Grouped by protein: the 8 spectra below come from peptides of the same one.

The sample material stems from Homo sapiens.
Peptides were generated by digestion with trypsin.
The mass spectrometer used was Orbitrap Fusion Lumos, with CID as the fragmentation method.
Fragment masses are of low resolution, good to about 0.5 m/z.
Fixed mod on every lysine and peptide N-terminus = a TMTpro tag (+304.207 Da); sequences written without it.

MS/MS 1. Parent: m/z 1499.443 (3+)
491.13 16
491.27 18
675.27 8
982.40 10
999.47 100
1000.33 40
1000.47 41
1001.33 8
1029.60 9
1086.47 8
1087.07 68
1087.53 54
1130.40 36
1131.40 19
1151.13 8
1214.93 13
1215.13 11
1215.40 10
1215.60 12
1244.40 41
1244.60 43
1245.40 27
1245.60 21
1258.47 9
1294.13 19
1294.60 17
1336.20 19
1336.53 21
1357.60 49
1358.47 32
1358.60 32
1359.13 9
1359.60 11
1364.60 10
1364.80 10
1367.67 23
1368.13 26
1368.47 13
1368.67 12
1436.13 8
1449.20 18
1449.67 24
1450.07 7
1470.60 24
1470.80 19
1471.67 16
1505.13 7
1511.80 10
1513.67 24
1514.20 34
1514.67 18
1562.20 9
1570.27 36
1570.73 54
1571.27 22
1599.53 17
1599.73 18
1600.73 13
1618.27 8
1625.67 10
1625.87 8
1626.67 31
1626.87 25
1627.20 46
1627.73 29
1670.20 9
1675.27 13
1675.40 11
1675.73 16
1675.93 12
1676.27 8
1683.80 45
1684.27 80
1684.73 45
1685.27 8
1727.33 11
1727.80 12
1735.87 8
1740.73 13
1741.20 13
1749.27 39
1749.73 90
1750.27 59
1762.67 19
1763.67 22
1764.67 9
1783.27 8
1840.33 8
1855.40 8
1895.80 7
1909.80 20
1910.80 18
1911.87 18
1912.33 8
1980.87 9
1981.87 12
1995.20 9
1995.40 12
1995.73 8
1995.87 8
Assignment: ADAQQNKFNKDQQSAFYEILNMPNLNEEQR
Est. probability: 0.99
What each peak is: [(491.27, "b2"), (675.27, "y5"), (999.47, "y8"), (1000.33, "y8 M+1"), (1029.60, "b10^2"), (1087.07, "b11^2"), (1130.40, "y9"), (1131.40, "y9 M+1"), (1151.13, "b12^2"), (1215.13, "b13^2"), (1244.60, "y10"), (1294.13, "b15^2"), (1336.20, "y28^3"), (1357.60, "y11"), (1358.47, "y11 M+1"), (1364.60, "b7"), (1368.13, "b16^2"), (1436.13, "y21^2"), (1449.67, "b17^2"), (1470.60, "y12"), (1511.80, "b8"), (1514.20, "b18^2"), (1570.73, "b19^2"), (1599.73, "y13"), (1600.73, "y13 M+1"), (1625.67, "b9"), (1627.20, "b20^2"), (1684.27, "b21^2"), (1749.73, "b22^2"), (1762.67, "y14"), (1763.67, "y14 M+1"), (1783.27, "y24^2"), (1840.33, "y25^2"), (1855.40, "b24^2"), (1909.80, "y15"), (1910.80, "y15 M+1"), (1980.87, "y16"), (1981.87, "y16 M+1")]

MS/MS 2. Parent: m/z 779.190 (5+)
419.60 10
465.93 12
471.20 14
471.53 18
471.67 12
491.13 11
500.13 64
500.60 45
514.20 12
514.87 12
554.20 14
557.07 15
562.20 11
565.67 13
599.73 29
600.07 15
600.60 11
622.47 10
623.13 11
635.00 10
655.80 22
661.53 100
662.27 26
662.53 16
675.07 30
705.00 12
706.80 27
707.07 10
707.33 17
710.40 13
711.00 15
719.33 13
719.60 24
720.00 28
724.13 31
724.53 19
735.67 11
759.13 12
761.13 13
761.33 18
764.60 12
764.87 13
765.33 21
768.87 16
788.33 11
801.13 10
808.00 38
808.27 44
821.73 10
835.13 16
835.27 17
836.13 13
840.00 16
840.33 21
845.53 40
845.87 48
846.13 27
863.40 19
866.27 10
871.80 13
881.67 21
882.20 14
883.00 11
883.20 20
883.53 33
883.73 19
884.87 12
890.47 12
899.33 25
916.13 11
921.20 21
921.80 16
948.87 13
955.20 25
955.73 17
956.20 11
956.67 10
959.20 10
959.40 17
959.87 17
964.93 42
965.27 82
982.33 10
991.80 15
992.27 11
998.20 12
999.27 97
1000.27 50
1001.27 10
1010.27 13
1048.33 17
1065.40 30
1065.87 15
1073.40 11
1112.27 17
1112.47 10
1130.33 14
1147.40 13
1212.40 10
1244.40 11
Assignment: ADNNFNKEQQNAFYEILNMPNLNEEQR
Est. probability: 0.99
What each peak is: [(491.13, "b2"), (500.13, "y8^2"), (675.07, "y5"), (719.33, "b4"), (788.33, "y6"), (866.27, "b5"), (999.27, "y8"), (1000.27, "y8 M+1"), (1065.40, "b13^2"), (1130.33, "y9"), (1244.40, "y10")]

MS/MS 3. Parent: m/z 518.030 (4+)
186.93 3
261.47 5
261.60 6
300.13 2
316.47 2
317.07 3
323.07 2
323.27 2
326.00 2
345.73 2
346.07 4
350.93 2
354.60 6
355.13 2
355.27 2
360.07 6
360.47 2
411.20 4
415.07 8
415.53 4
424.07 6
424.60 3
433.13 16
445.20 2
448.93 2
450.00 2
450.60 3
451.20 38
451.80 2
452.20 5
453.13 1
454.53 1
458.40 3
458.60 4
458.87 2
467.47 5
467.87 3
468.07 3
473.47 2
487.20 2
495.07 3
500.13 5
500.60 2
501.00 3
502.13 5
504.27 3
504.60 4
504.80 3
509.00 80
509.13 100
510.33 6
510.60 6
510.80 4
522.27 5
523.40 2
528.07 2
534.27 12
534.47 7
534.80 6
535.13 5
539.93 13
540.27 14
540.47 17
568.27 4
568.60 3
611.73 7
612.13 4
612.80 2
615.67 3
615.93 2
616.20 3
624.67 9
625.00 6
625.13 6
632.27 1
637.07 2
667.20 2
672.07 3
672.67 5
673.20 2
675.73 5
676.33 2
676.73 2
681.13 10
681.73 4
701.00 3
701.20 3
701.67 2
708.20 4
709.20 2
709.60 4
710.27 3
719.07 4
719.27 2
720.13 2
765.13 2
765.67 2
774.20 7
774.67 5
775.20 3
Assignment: DDPSQSTNVLGEAK
Est. probability: 0.99
What each peak is: [(433.13, "y1-18"), (451.20, "y1"), (509.00, "b7-18^2 or y7-18^2"), (522.27, "y2"), (523.40, "y2 M+1"), (624.67, "b9^2"), (681.13, "b10^2")]

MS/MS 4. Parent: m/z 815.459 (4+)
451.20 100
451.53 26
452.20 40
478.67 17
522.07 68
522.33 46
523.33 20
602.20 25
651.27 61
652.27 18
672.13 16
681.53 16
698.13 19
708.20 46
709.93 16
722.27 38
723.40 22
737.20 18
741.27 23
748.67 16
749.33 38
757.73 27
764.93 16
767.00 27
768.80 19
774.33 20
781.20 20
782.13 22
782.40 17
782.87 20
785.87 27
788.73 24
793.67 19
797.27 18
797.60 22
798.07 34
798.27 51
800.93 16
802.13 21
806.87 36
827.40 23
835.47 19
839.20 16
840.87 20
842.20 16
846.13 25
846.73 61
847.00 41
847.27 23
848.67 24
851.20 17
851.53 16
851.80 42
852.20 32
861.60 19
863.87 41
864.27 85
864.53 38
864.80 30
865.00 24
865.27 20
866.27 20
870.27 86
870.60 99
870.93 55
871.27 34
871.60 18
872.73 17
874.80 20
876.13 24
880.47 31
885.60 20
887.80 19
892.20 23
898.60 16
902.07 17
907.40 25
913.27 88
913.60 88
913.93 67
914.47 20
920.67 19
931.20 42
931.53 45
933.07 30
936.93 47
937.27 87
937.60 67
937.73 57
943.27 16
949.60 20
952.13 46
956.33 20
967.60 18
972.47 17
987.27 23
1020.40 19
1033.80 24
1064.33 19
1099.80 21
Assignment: NGFIQSLKDDPSQSANLLAEAK
Est. probability: 0.99
What each peak is: [(451.20, "y1"), (522.07, "y2"), (651.27, "y3"), (652.27, "y3 M+1"), (722.27, "y4"), (723.40, "y4 M+1"), (767.00, "y12^2"), (835.47, "y5"), (863.87, "b10^2")]

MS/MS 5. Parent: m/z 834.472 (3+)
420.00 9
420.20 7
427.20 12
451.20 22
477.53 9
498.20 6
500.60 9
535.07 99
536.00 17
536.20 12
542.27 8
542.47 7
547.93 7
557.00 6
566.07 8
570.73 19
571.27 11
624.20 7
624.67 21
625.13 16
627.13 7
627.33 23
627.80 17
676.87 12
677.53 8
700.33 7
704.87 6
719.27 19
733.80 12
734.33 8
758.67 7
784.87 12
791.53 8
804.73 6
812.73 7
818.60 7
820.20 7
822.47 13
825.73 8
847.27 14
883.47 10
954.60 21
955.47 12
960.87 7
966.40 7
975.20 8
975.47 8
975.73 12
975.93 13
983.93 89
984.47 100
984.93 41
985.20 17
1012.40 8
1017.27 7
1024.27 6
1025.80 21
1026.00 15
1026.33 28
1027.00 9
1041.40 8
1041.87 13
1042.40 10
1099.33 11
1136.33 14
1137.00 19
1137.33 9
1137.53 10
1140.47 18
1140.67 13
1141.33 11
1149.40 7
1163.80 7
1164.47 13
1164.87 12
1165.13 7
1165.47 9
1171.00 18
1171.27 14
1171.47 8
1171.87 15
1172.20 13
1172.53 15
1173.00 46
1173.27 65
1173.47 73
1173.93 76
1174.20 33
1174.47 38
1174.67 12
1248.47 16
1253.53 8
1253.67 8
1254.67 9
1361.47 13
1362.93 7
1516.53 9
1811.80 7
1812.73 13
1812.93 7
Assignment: DDPSQSTNVLGEAKK
Est. probability: 0.99
What each peak is: [(420.00, "b1"), (451.20, "y1"), (535.07, "b2"), (536.00, "b2 M+1"), (542.27, "y4^2"), (570.73, "y5^2"), (624.67, "b9^2"), (627.33, "y6^2"), (676.87, "y7^2"), (719.27, "b4"), (733.80, "y8^2"), (784.87, "y9^2"), (847.27, "b5"), (883.47, "y2"), (954.60, "y3"), (955.47, "y3 M+1"), (984.47, "y13^2"), (1025.80, "b14^2"), (1041.40, "y14^2"), (1140.47, "y5"), (1149.40, "b8"), (1248.47, "b9"), (1253.67, "y6"), (1361.47, "b10")]

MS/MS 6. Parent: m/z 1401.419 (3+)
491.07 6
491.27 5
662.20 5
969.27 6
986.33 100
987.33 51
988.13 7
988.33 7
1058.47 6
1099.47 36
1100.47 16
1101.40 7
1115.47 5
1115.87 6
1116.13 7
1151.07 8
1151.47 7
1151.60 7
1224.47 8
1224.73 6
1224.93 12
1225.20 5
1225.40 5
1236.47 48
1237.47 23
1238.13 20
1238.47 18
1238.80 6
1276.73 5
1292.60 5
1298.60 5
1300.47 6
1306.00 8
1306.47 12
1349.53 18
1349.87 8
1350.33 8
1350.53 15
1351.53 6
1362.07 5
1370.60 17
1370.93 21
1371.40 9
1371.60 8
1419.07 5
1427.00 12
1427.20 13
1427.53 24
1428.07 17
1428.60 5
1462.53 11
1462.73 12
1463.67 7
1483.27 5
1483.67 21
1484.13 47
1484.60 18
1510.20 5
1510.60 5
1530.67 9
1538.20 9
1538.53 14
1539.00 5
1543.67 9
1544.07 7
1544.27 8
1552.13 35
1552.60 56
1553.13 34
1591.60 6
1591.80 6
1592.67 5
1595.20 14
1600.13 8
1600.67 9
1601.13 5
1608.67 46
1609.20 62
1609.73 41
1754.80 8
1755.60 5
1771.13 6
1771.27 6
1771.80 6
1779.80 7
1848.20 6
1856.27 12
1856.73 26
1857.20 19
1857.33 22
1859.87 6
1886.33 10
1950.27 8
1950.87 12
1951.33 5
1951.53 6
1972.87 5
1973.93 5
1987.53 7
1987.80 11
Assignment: ADNKFNKEQQNAFYEILHLPNLTEEQR
Est. probability: 0.99
What each peak is: [(491.07, "b2"), (662.20, "y5"), (986.33, "y8"), (987.33, "y8 M+1"), (1058.47, "b10^2"), (1099.47, "y9"), (1100.47, "y9 M+1"), (1115.47, "b11^2"), (1151.07, "b12^2"), (1224.93, "b13^2"), (1236.47, "y10"), (1237.47, "y10 M+1"), (1238.13, "y25^3"), (1298.60, "b6"), (1306.47, "b14^2"), (1349.53, "y11"), (1370.93, "b15^2"), (1427.53, "b16^2"), (1462.73, "y12"), (1463.67, "y12 M+1"), (1484.13, "b17^2"), (1543.67, "b18-17^2 or b18-18^2"), (1552.60, "b18^2"), (1591.80, "y13"), (1592.67, "y13 M+1"), (1609.20, "b19^2"), (1754.80, "y14"), (1755.60, "y14 M+1"), (1771.13, "b22^2"), (1856.73, "y25^2"), (1859.87, "b8"), (1886.33, "b24^2"), (1950.87, "b25^2"), (1972.87, "y16"), (1973.93, "y16 M+1"), (1987.80, "b9")]

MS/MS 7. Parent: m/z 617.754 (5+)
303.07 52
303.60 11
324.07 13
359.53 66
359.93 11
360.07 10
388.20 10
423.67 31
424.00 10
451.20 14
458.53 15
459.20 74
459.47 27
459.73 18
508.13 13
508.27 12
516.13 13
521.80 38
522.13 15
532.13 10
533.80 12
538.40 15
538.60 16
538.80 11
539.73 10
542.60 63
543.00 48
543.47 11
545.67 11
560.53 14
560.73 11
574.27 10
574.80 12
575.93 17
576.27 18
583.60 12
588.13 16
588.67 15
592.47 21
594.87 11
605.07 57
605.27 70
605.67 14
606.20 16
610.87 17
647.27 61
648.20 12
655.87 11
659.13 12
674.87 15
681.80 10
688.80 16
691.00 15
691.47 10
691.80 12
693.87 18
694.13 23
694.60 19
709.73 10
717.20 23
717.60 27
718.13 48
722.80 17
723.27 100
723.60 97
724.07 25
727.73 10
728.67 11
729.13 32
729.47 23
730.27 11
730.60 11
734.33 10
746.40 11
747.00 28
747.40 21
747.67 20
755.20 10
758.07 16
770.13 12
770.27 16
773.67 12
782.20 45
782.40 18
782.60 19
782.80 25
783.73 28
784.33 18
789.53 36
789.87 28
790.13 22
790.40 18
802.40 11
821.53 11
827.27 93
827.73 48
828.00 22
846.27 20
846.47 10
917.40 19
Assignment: LNDAQAPKEEDNNKPGK
Est. probability: 0.99
What each peak is: [(303.07, "y3^2"), (451.20, "y1"), (508.13, "y2"), (532.13, "b2"), (605.27, "y3"), (647.27, "b3"), (648.20, "b3 M+1"), (718.13, "b4"), (723.60, "y11^3 or b8^2"), (846.27, "b5"), (917.40, "b6")]

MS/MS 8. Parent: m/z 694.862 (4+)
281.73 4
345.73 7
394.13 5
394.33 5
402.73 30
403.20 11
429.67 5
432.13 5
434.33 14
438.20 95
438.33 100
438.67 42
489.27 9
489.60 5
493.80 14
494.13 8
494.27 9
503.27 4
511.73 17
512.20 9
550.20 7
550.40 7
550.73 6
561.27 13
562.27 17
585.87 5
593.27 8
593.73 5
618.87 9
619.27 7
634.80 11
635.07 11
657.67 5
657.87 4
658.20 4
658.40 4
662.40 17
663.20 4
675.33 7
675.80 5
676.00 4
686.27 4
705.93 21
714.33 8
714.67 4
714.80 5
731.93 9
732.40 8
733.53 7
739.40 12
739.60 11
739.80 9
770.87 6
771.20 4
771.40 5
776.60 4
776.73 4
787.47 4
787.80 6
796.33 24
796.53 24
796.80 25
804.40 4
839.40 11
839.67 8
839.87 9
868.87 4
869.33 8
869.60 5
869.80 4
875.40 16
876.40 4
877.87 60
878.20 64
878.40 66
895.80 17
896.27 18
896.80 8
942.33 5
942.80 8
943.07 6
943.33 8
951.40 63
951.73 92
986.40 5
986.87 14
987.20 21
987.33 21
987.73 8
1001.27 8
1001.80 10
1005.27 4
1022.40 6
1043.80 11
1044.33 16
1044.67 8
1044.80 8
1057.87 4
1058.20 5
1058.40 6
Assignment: EQQNAFYEILHLPNLTEEQR
Est. probability: 0.99
What each peak is: [(402.73, "b4^2"), (434.33, "b1"), (438.33, "b5^2"), (493.80, "y8^2"), (561.27, "y4"), (562.27, "b2"), (618.87, "y10^2"), (635.07, "y15^3"), (662.40, "y5"), (731.93, "y12^2"), (739.40, "y18^3"), (796.80, "y13^2"), (804.40, "b4"), (839.40, "b11^2"), (875.40, "b5"), (876.40, "b5 M+1"), (878.40, "y14^2"), (896.27, "b12^2"), (951.73, "y15^2"), (987.33, "y16^2"), (1001.80, "b14^2"), (1044.33, "y17^2"), (1058.20, "b15^2")]

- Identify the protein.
  Immunoglobulin G-binding protein A (spa, P38507, Staphylococcus aureus).

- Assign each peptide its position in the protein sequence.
  ADAQQNKFNKDQQSAFYEILNMPNLNEEQR (93-122), DDPSQSTNVLGEAK (131-144), DDPSQSTNVLGEAKK (131-145), ADNNFNKEQQNAFYEILNMPNLNEEQR (154-180), NGFIQSLKDDPSQSANLLAEAK (181-202), ADNKFNKEQQNAFYEILHLPNLTEEQR (270-296), EQQNAFYEILHLPNLTEEQR (277-296), LNDAQAPKEEDNNKPGK (320-336).

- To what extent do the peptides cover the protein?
  138 of its 508 residues (27%).